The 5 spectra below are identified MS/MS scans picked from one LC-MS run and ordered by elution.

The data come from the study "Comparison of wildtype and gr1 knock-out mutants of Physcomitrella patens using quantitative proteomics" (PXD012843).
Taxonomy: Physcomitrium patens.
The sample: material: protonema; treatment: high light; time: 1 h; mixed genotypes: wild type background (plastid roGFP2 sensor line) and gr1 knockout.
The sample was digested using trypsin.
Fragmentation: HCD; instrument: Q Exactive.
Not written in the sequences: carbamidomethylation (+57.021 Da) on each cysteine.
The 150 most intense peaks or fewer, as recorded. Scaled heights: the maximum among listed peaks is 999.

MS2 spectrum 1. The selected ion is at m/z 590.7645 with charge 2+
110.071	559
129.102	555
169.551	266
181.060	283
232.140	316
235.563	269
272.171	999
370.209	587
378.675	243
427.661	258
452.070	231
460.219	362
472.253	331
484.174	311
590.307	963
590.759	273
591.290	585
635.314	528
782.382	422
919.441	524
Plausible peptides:
1. NM(ox)HFYAEPR: 99%
Mass error: +1.1 ppm
Share of listed intensity explained: 45%
Peak labels:
- 272.171: y2
- 110.071: immonium H
- 635.314: y5
- 919.441: y7
- 782.382: y6
- 460.219: y7^2
- 472.253: y4
- 590.759: parent^2

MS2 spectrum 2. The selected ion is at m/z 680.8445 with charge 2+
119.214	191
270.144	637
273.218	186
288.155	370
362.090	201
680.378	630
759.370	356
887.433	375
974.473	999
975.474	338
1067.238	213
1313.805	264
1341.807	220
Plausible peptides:
1. SSLVSQGSGSQPAR: 90%
Mass error: +0.1 ppm
Share of listed intensity explained: 62%
Peak labels:
- 974.473: y10
- 270.144: b3-H2O
- 887.433: y9
- 288.155: b3
- 759.370: y8
- 975.474: y10+i

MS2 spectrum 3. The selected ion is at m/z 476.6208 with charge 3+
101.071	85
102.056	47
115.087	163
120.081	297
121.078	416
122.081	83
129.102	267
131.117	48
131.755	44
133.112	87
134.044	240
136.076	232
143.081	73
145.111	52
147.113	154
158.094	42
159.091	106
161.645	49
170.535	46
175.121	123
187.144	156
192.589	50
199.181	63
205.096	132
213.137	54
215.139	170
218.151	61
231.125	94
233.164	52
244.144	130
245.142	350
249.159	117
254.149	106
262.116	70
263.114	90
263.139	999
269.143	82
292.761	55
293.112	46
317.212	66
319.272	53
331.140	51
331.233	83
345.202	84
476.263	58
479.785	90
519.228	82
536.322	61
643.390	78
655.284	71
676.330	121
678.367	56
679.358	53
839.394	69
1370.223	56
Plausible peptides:
1. AATLLKDEGVVLAK: 90%
Mass error: +0.7 ppm
Share of listed intensity explained: 16%
Peak labels:
- 129.102: y1-H2O
- 115.087: a2
- 147.113: y1
- 479.785: y9^2
- 331.233: y3
- 643.390: y12^2
- 143.081: b2
- 536.322: y10^2
- 218.151: y2
- 102.056: immonium E

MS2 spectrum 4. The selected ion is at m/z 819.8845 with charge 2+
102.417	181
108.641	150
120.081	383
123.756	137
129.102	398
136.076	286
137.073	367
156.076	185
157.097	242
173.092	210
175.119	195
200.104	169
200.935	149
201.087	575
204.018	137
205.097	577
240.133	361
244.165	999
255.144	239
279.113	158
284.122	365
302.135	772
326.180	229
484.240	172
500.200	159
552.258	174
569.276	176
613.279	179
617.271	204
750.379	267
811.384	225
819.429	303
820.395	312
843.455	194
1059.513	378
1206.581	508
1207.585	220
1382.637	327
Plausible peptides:
1. AETMFSELIEEDPK: 99%
Mass error: +3.0 ppm
Share of listed intensity explained: 50%
Peak labels:
- 244.165: y2
- 302.135: b3
- 201.087: b2
- 1206.581: y10
- 129.102: y1-H2O
- 120.081: immonium F
- 1059.513: y9
- 284.122: b3-H2O
- 811.384: parent-NH3^2
- 1207.585: y10+i
- 173.092: a2
- 617.271: y5
- 843.455: y7
- 279.113: internal-MF

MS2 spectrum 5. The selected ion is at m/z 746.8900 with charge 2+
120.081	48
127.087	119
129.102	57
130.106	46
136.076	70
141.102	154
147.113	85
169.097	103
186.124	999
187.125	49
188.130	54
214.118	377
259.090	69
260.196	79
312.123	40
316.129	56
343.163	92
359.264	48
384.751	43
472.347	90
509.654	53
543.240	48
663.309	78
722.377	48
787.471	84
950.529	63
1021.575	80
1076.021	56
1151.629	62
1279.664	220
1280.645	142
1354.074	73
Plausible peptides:
1. NVEEAYWELVIK: 99%
Mass error: +3.0 ppm
Share of listed intensity explained: 70%
Peak labels:
- 186.124: a2
- 214.118: b2
- 1279.664: y10
- 343.163: b3
- 472.347: y4
- 147.113: y1
- 787.471: y6
- 1021.575: y8
- 260.196: y2
- 136.076: immonium Y
- 259.090: internal-EE
- 950.529: y7
- 129.102: y1-H2O
- 316.129: internal-WE
- 187.125: a2+i
- 543.240: b5
- 359.264: y3